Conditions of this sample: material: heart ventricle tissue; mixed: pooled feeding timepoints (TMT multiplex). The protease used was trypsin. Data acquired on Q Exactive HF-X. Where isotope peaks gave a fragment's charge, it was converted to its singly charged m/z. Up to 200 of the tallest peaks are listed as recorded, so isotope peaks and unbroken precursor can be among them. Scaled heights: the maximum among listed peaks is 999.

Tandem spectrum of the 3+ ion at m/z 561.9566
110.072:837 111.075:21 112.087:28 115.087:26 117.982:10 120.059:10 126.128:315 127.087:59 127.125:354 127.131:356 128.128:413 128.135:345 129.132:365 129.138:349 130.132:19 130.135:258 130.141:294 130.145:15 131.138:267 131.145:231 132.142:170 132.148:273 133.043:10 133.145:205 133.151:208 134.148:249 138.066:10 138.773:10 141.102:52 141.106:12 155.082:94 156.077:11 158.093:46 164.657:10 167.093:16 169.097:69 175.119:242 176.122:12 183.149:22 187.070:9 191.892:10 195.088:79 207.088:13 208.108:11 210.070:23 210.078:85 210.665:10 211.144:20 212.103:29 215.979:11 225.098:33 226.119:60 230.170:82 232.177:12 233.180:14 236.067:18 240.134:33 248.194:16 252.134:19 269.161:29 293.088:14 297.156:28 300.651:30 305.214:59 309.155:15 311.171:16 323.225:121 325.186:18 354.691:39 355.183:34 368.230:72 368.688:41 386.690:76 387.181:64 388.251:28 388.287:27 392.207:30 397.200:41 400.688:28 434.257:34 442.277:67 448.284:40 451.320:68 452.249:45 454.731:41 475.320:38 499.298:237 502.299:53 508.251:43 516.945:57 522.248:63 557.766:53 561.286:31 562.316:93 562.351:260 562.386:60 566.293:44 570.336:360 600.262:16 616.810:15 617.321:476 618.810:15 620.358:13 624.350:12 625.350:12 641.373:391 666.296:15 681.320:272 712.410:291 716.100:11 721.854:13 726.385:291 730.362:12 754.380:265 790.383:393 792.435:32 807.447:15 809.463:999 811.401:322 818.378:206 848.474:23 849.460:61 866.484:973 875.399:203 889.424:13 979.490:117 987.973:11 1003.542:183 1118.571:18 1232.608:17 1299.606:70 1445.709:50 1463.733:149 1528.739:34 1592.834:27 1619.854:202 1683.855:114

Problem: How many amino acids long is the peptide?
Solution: It contains 14 residues.

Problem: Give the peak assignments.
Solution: 175.119 y1, 442.277 y4, 499.298 y5, 570.336 y6, 641.373 y7, 712.410 y8, 809.463 y9, 866.484 y10, 1003.542 y11, 1118.571 y12, 1232.608 y13, 616.810 y13 2+, 452.249 b1, 566.293 b2, 681.320 b3, 818.378 b4, 875.399 b5, 522.248 b7 2+, 557.766 b8 2+, 1299.606 b11, 158.093 y1-NH3, 368.230 y3-NH3, 624.350 y7-NH3, 792.435 y9-NH3, 849.460 y10-NH3, 617.321 b3-CH4SO, 754.380 b4-CH4SO, 400.688 b4-H2O 2+, 811.401 b5-CH4SO, 979.490 b7-CH4SO, 790.383 a4, 1683.855 precursor, 127.087 internal GP-CO, 141.102 internal PA-CO, 155.082 internal GP, 167.093 internal HG-CO, 169.097 internal PA, 183.149 internal PL-CO, 195.088 internal HG, 211.144 internal PL, 212.103 internal GGP, 226.119 internal GPA, 240.134 internal PAA, 297.156 internal GPAA, 311.171 internal PAAA, 325.186 internal GGPL, 110.072 H immonium, 112.087 R-NH3 immonium, 305.214 whole tag, 126.128 reporter, 127.125 reporter, 127.131 reporter, 128.128 reporter, 128.135 reporter, 129.132 reporter, 129.138 reporter, 130.132 reporter, 130.135 reporter, 130.141 reporter, 130.145 reporter, 131.138 reporter, 131.145 reporter, 132.142 reporter, 132.148 reporter, 133.145 reporter, 133.151 reporter, 134.148 reporter, 111.075 H immonium isotope, 176.122 y1 isotope

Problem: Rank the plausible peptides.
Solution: [TMTpro]-M[Oxidation]NDHGPAAAGGPLR (0.99)

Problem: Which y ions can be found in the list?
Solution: y1, y4, y5, y6, y7, y8, y9, y10, y11, y12 and y13.